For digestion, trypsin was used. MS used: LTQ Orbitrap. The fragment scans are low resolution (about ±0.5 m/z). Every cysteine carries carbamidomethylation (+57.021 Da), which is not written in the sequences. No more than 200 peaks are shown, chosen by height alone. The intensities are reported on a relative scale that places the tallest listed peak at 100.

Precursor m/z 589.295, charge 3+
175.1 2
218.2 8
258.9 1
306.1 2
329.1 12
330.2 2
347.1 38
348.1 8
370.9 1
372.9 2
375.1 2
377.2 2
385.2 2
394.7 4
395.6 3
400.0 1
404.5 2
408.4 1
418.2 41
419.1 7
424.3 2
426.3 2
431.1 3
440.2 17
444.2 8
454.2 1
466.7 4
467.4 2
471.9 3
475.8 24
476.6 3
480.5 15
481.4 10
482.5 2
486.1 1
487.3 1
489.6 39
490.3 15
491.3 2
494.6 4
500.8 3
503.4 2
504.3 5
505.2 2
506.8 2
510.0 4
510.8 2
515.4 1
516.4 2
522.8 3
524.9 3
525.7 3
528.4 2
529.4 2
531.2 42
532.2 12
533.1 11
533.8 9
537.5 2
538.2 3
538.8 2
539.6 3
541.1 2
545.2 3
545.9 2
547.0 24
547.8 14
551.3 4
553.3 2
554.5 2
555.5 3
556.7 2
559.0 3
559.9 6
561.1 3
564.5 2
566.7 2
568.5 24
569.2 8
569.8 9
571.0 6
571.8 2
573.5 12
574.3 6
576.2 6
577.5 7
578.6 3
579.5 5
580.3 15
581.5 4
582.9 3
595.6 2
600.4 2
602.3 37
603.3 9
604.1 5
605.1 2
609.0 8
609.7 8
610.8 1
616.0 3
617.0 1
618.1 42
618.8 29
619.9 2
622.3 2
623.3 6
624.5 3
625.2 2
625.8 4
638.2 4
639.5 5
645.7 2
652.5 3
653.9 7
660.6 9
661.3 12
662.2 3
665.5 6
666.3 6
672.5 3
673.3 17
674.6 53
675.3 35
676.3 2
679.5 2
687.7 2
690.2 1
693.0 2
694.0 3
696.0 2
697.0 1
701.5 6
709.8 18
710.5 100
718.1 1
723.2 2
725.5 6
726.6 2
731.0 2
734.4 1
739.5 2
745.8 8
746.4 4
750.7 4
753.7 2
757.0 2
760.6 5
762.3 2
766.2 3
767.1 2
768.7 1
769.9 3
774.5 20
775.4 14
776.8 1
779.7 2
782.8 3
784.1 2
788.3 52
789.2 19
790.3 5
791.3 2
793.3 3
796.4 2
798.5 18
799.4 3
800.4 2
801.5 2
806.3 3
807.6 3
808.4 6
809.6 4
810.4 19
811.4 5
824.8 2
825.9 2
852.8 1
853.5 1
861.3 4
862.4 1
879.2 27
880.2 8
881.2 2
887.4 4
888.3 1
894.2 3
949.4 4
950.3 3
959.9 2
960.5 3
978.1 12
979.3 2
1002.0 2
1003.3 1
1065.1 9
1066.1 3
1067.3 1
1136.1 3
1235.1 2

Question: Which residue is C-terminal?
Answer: Residue: lysine (K).

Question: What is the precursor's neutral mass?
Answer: Subtract 1.00728 from the m/z and multiply the result by 3: 1764.863 Da.

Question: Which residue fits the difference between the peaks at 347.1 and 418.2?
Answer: Peak-to-peak difference 71.1; matches alanine (A), residue mass 71.0.

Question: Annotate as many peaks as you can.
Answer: y3-H2O at 329.1, y3 at 347.1, y4 at 418.2, y4 M+1 at 419.1, b9 2+ at 440.2, y9 2+ at 444.2, b10 2+ at 489.6, y5 at 531.2, y5 M+1 at 532.2, b11 2+ at 547.0, b6-H2O at 576.2, y6 at 602.3, y6 M+1 at 603.3, b13 2+ at 618.1, y7 at 673.3, b14 2+ at 674.6, b15 2+ at 710.5, y8 at 788.3, y8 M+1 at 789.2, y16 2+ at 798.5, b17 2+ at 810.4, b9 at 879.2, b9 M+1 at 880.2, y9 at 887.4, y9 M+1 at 888.3

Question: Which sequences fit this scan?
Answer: AVDGHNVDAVDAAIAEAK (high)

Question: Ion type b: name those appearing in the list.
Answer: b9, b10, b11, b13, b14, b15 and b17.